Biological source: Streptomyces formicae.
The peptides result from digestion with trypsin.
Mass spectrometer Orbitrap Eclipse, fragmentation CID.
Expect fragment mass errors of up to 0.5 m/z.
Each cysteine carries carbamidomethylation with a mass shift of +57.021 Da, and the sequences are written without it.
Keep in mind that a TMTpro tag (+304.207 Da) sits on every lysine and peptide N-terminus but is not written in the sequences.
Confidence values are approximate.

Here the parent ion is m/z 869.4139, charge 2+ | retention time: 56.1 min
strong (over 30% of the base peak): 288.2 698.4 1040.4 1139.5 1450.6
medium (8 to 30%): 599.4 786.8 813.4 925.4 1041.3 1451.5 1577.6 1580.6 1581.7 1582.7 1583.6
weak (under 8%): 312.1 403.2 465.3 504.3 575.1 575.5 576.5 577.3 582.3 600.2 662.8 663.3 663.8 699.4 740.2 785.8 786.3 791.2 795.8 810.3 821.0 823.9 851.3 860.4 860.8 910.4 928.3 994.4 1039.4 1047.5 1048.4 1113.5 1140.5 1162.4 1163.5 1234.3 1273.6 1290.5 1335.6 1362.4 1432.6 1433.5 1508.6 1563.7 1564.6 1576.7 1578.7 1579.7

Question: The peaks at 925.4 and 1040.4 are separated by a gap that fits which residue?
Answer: Subtraction gives 115.0, which matches the residue mass of aspartate (D) (115.0).

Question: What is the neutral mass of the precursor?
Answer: 1736.813 Da, which is the difference m/z − 1.00728 multiplied by 2.

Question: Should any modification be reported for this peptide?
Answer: No, none.

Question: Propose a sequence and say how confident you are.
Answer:
1. CCGQDDVPVDLR, very strong

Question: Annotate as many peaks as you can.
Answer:
288.2 → y2
403.2 → y3
465.3 → b1
582.3 → y5-NH3
599.4 → y5
600.2 → y5 iso1
698.4 → y6
699.4 → y6 iso1
810.3 → b4
813.4 → y7
860.4 → p-H2O^2
910.4 → y8-H2O
925.4 → b5
1040.4 → b6
1041.3 → b6 iso1
1113.5 → y10
1139.5 → b7
1140.5 → b7 iso1
1273.6 → y11
1335.6 → b9
1432.6 → b10-H2O
1433.5 → b10-NH3
1450.6 → b10
1451.5 → b10 iso1
1563.7 → b11
1564.6 → b11 iso1